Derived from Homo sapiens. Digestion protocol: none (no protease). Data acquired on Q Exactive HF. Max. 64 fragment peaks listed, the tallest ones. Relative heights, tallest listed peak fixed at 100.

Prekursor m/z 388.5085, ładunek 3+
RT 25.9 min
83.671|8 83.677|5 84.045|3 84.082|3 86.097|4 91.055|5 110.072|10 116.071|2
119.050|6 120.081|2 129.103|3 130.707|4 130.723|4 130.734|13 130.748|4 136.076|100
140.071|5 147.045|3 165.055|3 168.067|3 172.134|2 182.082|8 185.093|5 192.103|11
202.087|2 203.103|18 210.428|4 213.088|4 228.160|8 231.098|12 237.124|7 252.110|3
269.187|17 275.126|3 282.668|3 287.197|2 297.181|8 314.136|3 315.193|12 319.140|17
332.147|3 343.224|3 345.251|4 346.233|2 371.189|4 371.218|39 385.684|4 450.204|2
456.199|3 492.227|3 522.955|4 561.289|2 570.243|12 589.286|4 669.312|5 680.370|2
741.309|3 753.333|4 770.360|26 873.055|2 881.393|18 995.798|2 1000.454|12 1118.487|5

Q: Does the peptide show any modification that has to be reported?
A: Negative.

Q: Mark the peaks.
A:
ion	m/z
imm. E-H2O	84.05
imm. H	110.07
imm. Y	136.08
y1	182.08
int(TE-CO)	203.10
int(TE-H2O)	213.09
int(TE)	231.10
a2	237.12
int(NH)	252.11
int(HH)	275.13
int(TET-H2O)	314.14
y2	319.14
int(TET)	332.15
y6 2+	385.68
y7 2+	450.20
y3	456.20
y4	570.24
y5	669.31
y6-NH3	753.33
y6	770.36
y7-H2O	881.39
y8	1000.45

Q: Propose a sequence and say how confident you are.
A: YTETVNHHY (very high)